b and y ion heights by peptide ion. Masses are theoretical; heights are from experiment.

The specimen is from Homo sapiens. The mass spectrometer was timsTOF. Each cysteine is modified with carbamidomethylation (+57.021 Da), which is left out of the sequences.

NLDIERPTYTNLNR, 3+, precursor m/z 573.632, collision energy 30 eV
(746.381,999) = y12^2+
(688.868,564) = y11^2+
(632.326,283) = y10^2+
(567.804,159) = y9^2+
(617.337,153) = y5
(802.923,148) = y13^2+
(516.289,135) = y4
(978.500,89) = y8
(489.754,84) = y8^2+
(456.245,73) = b4
(881.448,64) = y7
(780.400,57) = y6
(343.161,54) = b3
(939.489,44) = b8
(402.246,43) = y3
(1317.643,40) = b11
(228.134,39) = b2
(585.288,35) = b5
(1102.553,35) = b9
(602.304,34) = b10^2+
(289.162,27) = y2
(1203.600,24) = b10
(715.867,24) = b12^2+
(741.389,19) = b6
(1134.601,16) = y9

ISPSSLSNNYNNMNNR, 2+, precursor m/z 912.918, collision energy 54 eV
(1240.512,999) = y10
(534.245,890) = y4
(1039.437,781) = y8
(403.205,736) = y3
(672.356,708) = b7
(385.208,699) = b4
(762.331,690) = y6
(585.324,590) = b6
(1353.596,581) = y11
(1527.661,490) = y13
(1063.505,454) = b10
(925.394,345) = y7
(1440.628,300) = y12
(648.288,191) = y5
(900.442,182) = b9
(1153.480,182) = y9

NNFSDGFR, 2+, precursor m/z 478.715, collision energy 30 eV
(581.268,999) = y5
(379.209,910) = y3
(494.236,556) = y4
(728.336,375) = y6
(842.379,218) = y7

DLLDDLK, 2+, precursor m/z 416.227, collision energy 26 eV
(490.251,999) = y4
(260.197,618) = y2
(603.335,608) = y5
(375.224,594) = y3
(716.419,485) = y6
(457.229,406) = b4

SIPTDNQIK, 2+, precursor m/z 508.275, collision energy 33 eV
(815.426,999) = y7
(617.325,900) = y5
(502.298,693) = y4
(388.255,657) = y3
(718.373,603) = y6

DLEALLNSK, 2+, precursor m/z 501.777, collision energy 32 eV
(461.272,999) = y4
(645.393,491) = y6
(234.145,412) = y2
(229.118,370) = b2
(774.436,328) = y7
(574.356,307) = y5
(348.188,270) = y3

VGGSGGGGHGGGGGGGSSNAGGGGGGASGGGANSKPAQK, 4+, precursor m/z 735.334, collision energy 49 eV
(443.261,999) = y4
(620.258,477) = b18^2+
(1008.424,455) = b15
(1014.533,432) = y11
(346.208,387) = y3
(658.388,354) = y6
(772.431,354) = y7
(843.468,348) = y8
(1152.478,331) = b17
(571.356,320) = y5
(1065.446,314) = b16
(723.317,309) = b10
(837.360,292) = b12
(677.280,286) = b19^2+
(957.511,241) = y10
(894.381,152) = b13
(666.295,62) = b9
(1262.567,51) = y33^2+

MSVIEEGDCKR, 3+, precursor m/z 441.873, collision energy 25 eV
(764.336,999) = y6
(635.293,753) = y5
(893.378,711) = y7
(463.245,356) = y3
(447.193,241) = y7^2+
(1006.462,157) = y8

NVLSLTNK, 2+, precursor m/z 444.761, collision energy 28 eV
(562.320,999) = y5
(362.203,749) = y3
(261.156,695) = y2
(675.404,578) = y6
(475.287,382) = y4